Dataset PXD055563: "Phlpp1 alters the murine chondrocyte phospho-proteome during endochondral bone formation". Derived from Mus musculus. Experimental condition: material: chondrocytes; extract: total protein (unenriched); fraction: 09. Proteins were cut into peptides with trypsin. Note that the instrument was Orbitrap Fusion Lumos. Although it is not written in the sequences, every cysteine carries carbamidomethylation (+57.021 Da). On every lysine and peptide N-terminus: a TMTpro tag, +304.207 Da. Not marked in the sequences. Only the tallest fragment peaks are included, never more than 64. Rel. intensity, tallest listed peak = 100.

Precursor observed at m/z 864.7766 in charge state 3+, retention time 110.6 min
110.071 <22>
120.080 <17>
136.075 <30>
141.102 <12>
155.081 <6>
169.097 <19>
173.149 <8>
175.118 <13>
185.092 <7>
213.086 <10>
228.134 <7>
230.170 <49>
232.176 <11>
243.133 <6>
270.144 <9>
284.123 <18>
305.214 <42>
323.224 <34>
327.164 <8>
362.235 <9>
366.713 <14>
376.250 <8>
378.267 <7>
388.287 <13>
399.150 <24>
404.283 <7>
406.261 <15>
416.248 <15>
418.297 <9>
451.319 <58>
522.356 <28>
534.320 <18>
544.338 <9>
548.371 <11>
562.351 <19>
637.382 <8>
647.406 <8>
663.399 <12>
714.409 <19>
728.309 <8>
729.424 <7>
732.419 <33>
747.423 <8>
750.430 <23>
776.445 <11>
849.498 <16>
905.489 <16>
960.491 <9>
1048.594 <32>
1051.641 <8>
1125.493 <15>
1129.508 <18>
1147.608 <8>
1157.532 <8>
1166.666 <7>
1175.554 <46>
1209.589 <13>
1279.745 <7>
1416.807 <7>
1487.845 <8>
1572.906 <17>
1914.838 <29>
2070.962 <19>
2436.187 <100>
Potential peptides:
1) TQLEELEDELQATEDAK with a sodium ion in place of a proton (+21.982 Da) (unlocalised) 90%
Neutral mass: 2591.308 Da
Assigned peaks:
ion	m/z
intact tag	305.21
a1	378.27
b1	406.26
y1	451.32
y2	522.36
b2	534.32
y3	637.38
b3	647.41
b4	776.45
b5	905.49
y6	960.49
b7	1147.61
b15	2070.96